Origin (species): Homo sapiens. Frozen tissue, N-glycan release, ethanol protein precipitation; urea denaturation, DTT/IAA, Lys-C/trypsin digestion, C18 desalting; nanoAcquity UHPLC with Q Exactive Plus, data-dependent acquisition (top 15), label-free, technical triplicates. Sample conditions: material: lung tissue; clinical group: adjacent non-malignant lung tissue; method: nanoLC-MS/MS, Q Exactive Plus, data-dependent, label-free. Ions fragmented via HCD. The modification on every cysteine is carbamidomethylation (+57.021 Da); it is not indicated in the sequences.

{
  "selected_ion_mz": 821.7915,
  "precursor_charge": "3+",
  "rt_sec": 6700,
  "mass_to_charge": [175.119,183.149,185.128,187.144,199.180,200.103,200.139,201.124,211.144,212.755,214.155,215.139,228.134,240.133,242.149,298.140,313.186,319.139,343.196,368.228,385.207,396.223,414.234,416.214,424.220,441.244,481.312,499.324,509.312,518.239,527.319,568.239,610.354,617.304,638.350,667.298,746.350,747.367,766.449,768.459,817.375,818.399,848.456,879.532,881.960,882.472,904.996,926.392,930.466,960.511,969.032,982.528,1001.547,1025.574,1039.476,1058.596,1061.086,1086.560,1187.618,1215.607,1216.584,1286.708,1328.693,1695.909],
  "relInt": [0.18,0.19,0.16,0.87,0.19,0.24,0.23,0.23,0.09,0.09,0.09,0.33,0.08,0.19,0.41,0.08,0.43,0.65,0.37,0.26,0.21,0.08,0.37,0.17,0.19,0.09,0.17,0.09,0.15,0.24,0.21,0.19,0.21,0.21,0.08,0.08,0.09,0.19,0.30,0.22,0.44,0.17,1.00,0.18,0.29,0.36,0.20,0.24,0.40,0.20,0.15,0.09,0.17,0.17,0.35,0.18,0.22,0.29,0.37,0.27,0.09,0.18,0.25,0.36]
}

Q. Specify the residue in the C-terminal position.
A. Tyrosine (Y)

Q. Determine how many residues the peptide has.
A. 23 residues in total.

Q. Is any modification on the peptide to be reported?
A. Modifications to report: none.

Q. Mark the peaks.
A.
848.456 y16 2+
187.144 a2
319.139 y2
817.375 y7
313.186 LQA internal
242.149 LQ internal
930.466 y8
343.196 b3
414.234 b4
1695.909 y16
215.139 b2
1086.560 y10
1215.607 y11
368.228 PAAK internal
1328.693 y12
200.103 QA internal
518.239 y4
200.139 AK internal
1061.086 y20 2+
768.459 b7
527.319 b5
617.304 y5
610.354 PAAKLE internal
960.511 y18-NH3 2+
904.996 y17 2+
240.133 PAA internal
183.149 IP-CO internal
481.312 PAAKL internal
1025.574 y19 2+
185.128 AL internal
509.312 b5-H2O
969.032 y18 2+
211.144 IP internal
214.155 LQ-CO internal
746.350 y6
499.324 a5
441.244 QALQ internal
396.223 b4-H2O
638.350 b6-NH3

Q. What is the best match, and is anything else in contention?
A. TLQALQIPAAKLEGVLAEVAQHY 99%

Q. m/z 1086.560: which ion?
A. m/z 1086.560, ion y10, the last 10 residues (GVLAEVAQHY), charge 1+.

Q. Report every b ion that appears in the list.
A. b2, b3, b4, b5 and b7.

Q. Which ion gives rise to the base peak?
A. m/z 848.456 corresponds to y16 2+, i.e. the last 16 residues (PAAKLEGVLAEVAQHY), charge 2+.

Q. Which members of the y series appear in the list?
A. y2, y4, y5, y6, y7, y8, y10, y11, y12, y16, y17, y18, y19 and y20.